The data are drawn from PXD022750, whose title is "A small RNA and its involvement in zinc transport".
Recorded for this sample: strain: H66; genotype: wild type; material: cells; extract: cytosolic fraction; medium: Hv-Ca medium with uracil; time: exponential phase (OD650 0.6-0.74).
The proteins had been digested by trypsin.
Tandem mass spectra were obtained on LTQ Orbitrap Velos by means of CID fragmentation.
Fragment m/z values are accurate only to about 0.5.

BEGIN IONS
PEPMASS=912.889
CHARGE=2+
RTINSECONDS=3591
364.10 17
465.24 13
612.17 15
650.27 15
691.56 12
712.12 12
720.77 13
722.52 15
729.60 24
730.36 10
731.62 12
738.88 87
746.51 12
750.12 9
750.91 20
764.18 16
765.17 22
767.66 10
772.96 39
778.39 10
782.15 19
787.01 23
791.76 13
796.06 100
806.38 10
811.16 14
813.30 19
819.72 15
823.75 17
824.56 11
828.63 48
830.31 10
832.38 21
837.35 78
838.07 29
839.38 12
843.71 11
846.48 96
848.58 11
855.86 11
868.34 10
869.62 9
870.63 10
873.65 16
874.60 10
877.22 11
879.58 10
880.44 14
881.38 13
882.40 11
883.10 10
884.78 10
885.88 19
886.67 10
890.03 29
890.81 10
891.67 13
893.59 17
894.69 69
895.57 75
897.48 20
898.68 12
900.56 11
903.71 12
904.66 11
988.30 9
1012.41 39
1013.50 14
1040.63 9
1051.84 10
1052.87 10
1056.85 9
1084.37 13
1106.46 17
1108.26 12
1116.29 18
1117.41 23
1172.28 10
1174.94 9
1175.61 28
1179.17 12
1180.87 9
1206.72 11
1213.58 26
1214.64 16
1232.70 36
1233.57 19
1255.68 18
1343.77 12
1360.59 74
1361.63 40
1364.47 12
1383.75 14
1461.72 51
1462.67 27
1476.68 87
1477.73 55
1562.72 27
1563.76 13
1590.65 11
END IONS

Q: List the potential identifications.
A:
#1 AYNPFGYDREFTTED, confident

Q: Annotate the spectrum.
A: y13^2+ 796.06, b14^2+ 846.48, y12 1476.68, y12^2+ 738.88, b11 1360.59, y12 isotope 1477.73, b12 1461.72, b11 isotope 1361.63, y8 1012.41, y10 1232.70, y9 1175.61, b12 isotope 1462.67, b13 1562.72, b10 1213.58, y7 897.48, y10 isotope 1233.57, y3 364.10, b10 isotope 1214.64, y5 612.17, b6 650.27, y7-NH3 880.44, y8 isotope 1013.50, y4 465.24, b13 isotope 1563.76, y13 1590.65

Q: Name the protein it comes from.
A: A-type ATP synthase subunit I (FQA18_05205, A0A6C0UN68), residues 719 to 733 (other genes whose proteins hold it: 1).